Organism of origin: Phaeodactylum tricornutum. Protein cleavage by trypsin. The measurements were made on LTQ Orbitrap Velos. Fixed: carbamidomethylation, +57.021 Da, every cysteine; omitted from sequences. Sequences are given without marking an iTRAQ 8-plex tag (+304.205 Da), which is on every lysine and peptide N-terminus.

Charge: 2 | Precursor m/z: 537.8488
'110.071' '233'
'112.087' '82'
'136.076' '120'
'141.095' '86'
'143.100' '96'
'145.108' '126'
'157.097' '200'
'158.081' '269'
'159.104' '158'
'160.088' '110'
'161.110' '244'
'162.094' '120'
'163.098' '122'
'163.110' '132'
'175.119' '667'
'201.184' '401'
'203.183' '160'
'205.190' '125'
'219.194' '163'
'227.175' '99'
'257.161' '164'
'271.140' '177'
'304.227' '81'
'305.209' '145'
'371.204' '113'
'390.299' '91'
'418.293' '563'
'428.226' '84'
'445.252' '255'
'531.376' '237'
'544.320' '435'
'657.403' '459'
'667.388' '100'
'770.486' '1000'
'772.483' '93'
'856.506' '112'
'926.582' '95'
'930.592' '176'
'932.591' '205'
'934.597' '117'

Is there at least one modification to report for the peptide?
Nope.

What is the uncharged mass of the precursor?
The value is 1073.683 Da, the product of (m/z − 1.00728) and 2.

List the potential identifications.
  LIVGNVR [firm]

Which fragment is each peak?
112.09,immonium R-NH3
175.12,y1
257.16,y2-NH3
271.14,internal-VGN
371.20,y3-NH3
390.30,a1
418.29,b1
428.23,y4-NH3
445.25,y4
531.38,b2
544.32,y5
657.40,y6

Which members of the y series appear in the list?
y1, y4, y5 and y6.

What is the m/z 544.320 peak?
Ion y5 is the peak at m/z 544.320: the last 5 residues (VGNVR), charge 1+.